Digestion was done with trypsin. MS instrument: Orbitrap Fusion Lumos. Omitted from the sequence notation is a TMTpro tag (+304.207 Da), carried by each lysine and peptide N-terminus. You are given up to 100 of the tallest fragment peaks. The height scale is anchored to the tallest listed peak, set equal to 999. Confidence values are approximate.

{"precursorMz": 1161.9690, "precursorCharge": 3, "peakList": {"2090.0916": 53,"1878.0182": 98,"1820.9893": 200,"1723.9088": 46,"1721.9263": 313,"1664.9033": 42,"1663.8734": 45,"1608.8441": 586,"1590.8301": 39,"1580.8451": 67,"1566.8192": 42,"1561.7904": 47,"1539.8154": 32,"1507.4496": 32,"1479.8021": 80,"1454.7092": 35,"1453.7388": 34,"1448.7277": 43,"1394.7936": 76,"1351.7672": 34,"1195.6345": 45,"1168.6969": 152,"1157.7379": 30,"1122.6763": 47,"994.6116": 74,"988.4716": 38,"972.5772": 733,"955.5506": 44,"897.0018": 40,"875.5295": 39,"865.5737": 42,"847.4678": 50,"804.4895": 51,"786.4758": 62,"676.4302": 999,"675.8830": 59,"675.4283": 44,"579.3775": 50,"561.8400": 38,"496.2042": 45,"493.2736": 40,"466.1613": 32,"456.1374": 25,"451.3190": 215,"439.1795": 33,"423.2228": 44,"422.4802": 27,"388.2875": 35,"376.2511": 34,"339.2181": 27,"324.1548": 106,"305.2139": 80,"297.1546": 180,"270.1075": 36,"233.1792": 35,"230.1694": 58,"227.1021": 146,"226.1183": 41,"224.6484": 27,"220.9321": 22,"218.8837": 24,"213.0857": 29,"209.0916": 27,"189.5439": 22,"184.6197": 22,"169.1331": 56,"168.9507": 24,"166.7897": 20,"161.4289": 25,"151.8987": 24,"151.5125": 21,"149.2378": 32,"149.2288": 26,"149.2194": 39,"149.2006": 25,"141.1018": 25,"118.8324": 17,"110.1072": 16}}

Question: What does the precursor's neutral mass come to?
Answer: Evaluating 3 × (m/z − 1.00728) gives 3482.885 Da.

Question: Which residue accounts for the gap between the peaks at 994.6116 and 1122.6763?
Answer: A residue mass of 128.0586, that of glutamine (Q), matches the observed gap of 128.0647.

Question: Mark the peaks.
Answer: y1 (451.32), y2 (579.38), y3 (676.43), y4 (804.49), y5 (875.53), y6 (972.58), y8 (1168.70), y10 (1394.79), b1 (376.25), b3 (865.57), b4 (994.61), b5 (1122.68), b5++ (561.84), b8++ (675.88), b9 (1479.80), b10 (1608.84), b11 (1721.93), b12 (1820.99), b13 (1878.02), b15 (2090.09), y4-H2O (786.48), y6-NH3 (955.55), b10-H2O (1590.83), a10 (1580.85), int. PE-H2O (209.09), int. PD (213.09), int. QP (226.12), int. PE (227.10), int. GPD (270.11), int. PAQ (297.15), int. PEP (324.15), int. PEPV (423.22), int. PDPE (439.18), int. PVPAQ (493.27), cleaved tag (305.21)

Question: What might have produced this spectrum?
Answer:
1. AGKEQGGNEELVGPDPEPVPAQPQK (confidence 0.99)